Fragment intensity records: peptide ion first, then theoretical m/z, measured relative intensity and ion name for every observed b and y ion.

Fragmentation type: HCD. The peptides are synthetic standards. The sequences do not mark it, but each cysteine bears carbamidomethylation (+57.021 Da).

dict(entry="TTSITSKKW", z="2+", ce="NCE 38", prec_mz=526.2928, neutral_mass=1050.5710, mz=[203.103,205.097,290.135,325.187,333.192,381.729,403.219,425.245,461.287,475.769,504.266,548.319,591.298,649.367,762.451,847.488,849.483,950.531], int=[0.70,0.23,0.09,0.09,0.82,0.11,0.05,0.20,0.28,0.13,0.04,0.36,0.01,1.00,0.26,0.04,0.60,0.05], annotation=["b2","y1","b3","y5^2","y2","y6^2","b4","y7^2","y3","y8^2","b5","y4","b6","y5","y6","b8","y7","y8"])

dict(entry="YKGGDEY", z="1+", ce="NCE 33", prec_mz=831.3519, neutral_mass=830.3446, mz=[182.081,292.166,311.124,349.187,406.208,426.151,521.235,540.194,650.278,668.289], int=[0.09,0.69,0.07,0.21,0.13,0.03,0.55,0.13,0.43,1.00], annotation=["y1","b2","y2","b3","b4","y3","b5","y5","b6","y6"])

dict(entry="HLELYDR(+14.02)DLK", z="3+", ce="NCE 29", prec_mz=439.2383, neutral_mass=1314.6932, mz=[147.113,251.150,260.197,273.174,380.193,412.219,468.761,493.277,528.759,533.282,545.341,585.301,589.824,660.367,771.367,823.431,936.515,1065.557], int=[0.26,0.36,0.49,0.04,0.09,0.02,0.05,0.10,1.00,0.09,0.02,0.10,0.11,0.06,0.02,0.09,0.07,0.02], annotation=["y1","b2","y2","y4^2","b3","y6^2","y7^2","b4","b8^2","y8^2","y4","b9^2","y9^2","y5","b6","y6","y7","y8"])

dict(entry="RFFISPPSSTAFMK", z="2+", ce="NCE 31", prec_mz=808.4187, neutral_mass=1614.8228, mz=[147.113,278.153,425.222,496.259,564.329,651.361,932.499,965.476,1019.531,1120.579,1191.616,1338.684,1469.725], int=[0.75,1.00,0.50,0.25,0.38,0.75,0.12,0.38,0.12,0.12,0.75,0.62,0.25], annotation=["y1","y2","y3","y4","b4","b5","b8","y9","b9","b10","b11","b12","b13"])

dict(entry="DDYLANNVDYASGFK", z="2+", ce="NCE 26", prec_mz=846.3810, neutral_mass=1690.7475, mz=[147.113,231.061,294.181,351.203,394.124,438.235,507.209,509.272,578.246,593.280,649.822,672.335,692.289,731.354,787.362,806.332,886.430,905.400,1000.473,1114.516,1185.553,1298.638], int=[0.05,0.11,0.03,0.09,1.00,0.18,0.28,0.14,0.15,0.01,0.04,0.12,0.02,0.04,0.31,0.03,0.17,0.04,0.20,0.48,0.68,0.13], annotation=["y1","b2","y2","y3","b3","y4","b4","y5","b5","y11^2","y12^2","y6","b6","y13^2","y7","b7","y8","b8","y9","y10","y11","y12"])

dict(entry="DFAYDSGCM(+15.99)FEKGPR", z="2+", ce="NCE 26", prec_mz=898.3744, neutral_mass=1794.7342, mz=[175.119,263.103,272.172,329.193,334.140,457.288,497.203,549.247,586.331,592.763,612.230,650.276,731.808,733.399,767.327,840.861,880.435,1097.487,1184.519,1299.546,1339.461,1462.609], int=[0.03,0.71,0.07,0.58,1.00,0.35,0.14,0.05,0.14,0.82,0.17,0.26,0.89,0.17,0.89,0.67,0.26,0.30,0.50,0.59,0.05,0.16], annotation=["y1","b2","y2","y3","b3","y4","b4","y9^2","y5","y10^2","b5","y11^2","y12^2","y6","y13^2","y14^2","y7","y9","y10","y11","b11","y12"])

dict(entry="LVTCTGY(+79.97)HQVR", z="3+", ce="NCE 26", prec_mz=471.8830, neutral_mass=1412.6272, mz=[175.119,213.160,274.187,402.246,420.182,470.705,539.305,550.721,601.245,650.779,782.335,839.356,940.404], int=[0.04,0.10,0.02,0.02,0.02,0.10,0.03,0.14,1.00,0.18,0.01,0.06,0.12], annotation=["y1","b2","y2","y3","y6^2","y7^2","y4","y8^2","y9^2","y10^2","y5","y6","y7"])

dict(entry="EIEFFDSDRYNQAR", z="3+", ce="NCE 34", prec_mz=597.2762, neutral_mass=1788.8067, mz=[175.119,243.134,246.156,372.177,374.215,404.215,461.728,488.258,505.244,562.758,636.292,651.321,709.826,774.347,830.889], int=[0.17,0.12,0.04,0.03,0.02,0.36,0.04,0.04,0.79,0.67,1.00,0.07,0.79,0.83,0.03], annotation=["y1","b2","y2","b3","y3","y6^2","y7^2","y4","y8^2","y9^2","y10^2","y5","y11^2","y12^2","y13^2"])

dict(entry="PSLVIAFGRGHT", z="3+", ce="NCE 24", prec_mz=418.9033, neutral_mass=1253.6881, mz=[120.066,185.092,257.124,264.138,298.176,314.146,337.672,373.191,397.245,429.733,479.267,499.793,510.329,527.268,535.809,568.322,579.325,581.366,674.337,745.374,858.458,957.526], int=[0.15,0.43,0.02,0.02,0.20,0.01,0.12,0.21,0.28,0.54,0.52,0.03,0.14,0.31,0.56,0.09,1.00,0.08,0.45,0.64,0.35,0.07], annotation=["y1","b2","y2","y5^2","b3","y3","y6^2","y7^2","b4","y8^2","y9^2","b10^2","b5","y5","y10^2","b11^2","y11^2","b6","y6","y7","y8","y9"])

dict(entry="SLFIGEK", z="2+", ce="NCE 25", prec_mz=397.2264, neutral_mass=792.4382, mz=[147.113,201.123,276.155,297.168,333.177,348.192,353.710,446.261,593.329,706.413], int=[0.04,0.23,0.02,0.03,0.22,0.04,0.01,0.19,1.00,0.03], annotation=["y1","b2","y2","y5^2","y3","b3","y6^2","y4","y5","y6"])

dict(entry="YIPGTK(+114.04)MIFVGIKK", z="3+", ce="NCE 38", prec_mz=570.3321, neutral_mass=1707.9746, mz=[147.113,272.694,275.208,277.155,346.229,388.292,431.229,445.313,544.382,589.360,639.884,668.394,691.450,716.921,804.534,935.575,1177.713,1278.760,1335.782], int=[0.37,0.05,0.89,0.50,0.05,0.10,0.06,0.77,0.40,0.06,0.14,0.09,0.63,1.00,0.25,0.32,0.08,0.03,0.13], annotation=["y1","y5^2","y2","b2","y6^2","y3","b4","y4","y5","y9^2","y10^2","y11^2","y6","y12^2","y7","y8","y9","y10","y11"])

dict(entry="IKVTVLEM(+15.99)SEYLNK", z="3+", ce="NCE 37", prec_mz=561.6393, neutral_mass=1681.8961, mz=[147.113,242.186,261.156,269.155,341.255,374.240,442.302,537.303,541.371,654.455,666.346,753.378,900.413,1029.456,1142.540], int=[0.45,0.29,1.00,0.03,0.21,0.47,0.17,0.68,0.44,0.13,0.21,0.66,0.16,0.06,0.06], annotation=["y1","b2","y2","y4^2","b3","y3","b4","y4","b5","b6","y5","y6","y7","y8","y9"])

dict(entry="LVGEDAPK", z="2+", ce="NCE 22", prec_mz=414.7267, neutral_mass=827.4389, mz=[213.160,244.166,315.203,358.185,430.230,559.272,616.294,715.362], int=[0.23,0.04,0.02,0.01,0.02,0.01,1.00,0.15], annotation=["b2","y2","y3","y7^2","y4","y5","y6","y7"])

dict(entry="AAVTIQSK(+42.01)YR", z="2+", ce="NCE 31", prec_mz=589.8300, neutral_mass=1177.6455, mz=[143.081,175.119,242.150,338.182,343.198,362.193,418.735,456.282,469.259,508.288,595.320,723.378,836.462,937.510,1036.579], int=[0.16,0.08,0.18,0.09,0.20,0.03,0.03,0.01,0.01,0.09,0.48,1.00,0.54,0.87,0.12], annotation=["b2","y1","b3","y2","b4","y5^2","y6^2","b5","y7^2","y3","y4","y5","y6","y7","y8"])